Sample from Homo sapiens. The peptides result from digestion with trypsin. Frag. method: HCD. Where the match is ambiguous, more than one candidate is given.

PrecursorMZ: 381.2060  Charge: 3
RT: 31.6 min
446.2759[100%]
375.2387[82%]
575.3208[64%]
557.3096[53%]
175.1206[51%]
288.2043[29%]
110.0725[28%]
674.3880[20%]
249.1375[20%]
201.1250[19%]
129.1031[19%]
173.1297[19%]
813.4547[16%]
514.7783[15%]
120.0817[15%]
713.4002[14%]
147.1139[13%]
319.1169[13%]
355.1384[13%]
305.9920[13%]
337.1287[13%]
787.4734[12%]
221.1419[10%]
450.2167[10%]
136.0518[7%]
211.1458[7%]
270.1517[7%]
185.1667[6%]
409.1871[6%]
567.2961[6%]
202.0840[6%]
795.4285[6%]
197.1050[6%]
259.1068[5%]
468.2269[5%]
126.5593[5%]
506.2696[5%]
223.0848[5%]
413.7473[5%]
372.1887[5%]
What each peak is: {"110.0725": "imm H", "173.1297": "int(SI-CO)", "175.1206": "y1", "201.1250": "int(SI)", "288.2043": "y2", "337.1287": "b3-H2O", "355.1384": "b3", "375.2387": "y3", "446.2759": "y4", "450.2167": "b4-H2O", "468.2269": "b4", "557.3096": "y5-H2O", "567.2961": "b5", "575.3208": "y5", "674.3880": "y6", "787.4734": "y7"}
Top hit: [Carbamyl]-SSHIVEASIR
Certainty: 99%
Runners-up: n/a
PTMs: carbamylation on the N-terminus
Molecular formula: C47H80N16O17
Theoretical neutral mass: 1140.5887 Da
Precursor mass error: +6.5 ppm
Intensity explained: 70%
Backbone bonds with an ion: 7 of 9
Protein: G protein-activated inward rectifier potassium channel 3 (KCNJ9, Q92806)
Position in protein: 197-206
Neutral mass: 1140.596 Da
Stretches of unproven order: S1-H3